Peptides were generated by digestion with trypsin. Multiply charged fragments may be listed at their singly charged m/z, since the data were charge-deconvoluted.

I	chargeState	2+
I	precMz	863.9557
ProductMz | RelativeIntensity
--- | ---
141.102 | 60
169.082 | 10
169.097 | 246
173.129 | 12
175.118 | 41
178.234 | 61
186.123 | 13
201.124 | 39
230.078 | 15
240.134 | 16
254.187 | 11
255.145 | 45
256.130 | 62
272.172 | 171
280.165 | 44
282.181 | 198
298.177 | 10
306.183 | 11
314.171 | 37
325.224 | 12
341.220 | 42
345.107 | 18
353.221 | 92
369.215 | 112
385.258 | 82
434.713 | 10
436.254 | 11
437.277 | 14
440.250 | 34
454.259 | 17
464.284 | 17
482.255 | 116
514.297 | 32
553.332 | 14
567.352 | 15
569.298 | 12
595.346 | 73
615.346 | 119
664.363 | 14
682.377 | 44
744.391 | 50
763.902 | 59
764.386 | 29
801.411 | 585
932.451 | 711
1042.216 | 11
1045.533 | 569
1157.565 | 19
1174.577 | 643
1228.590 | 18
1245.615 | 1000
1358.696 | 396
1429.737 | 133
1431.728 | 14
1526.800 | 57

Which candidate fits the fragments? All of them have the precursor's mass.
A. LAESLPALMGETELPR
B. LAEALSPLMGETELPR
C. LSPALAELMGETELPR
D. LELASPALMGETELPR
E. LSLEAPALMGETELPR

Result: C, LSPALAELMGETELPR. Ion types: b and y; matched: 11 for A, 11 for B, 20 for C, 10 for D and 13 for E.

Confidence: 99%
Peak annotations:
1245.615: y11
932.451: y8
1174.577: y10
801.411: y7
1045.533: y9
1358.696: y12
169.097: int PA
282.181: int PAL
272.172: y2
1429.737: y13
615.346: y5
369.215: b4
353.221: int PALA
385.258: y3
595.346: int PALAEL
256.130: int SPA
141.102: int PA-28
763.902: y14^2
1526.800: y14
744.391: y6
255.145: y2-17
280.165: b3-18
682.377: b7
341.220: a4
175.118: y1
201.124: b2
314.171: int LAE
514.297: y4
1228.590: y11-17
464.284: b5-18
553.332: b6
664.363: b7-18
173.129: a2
298.177: b3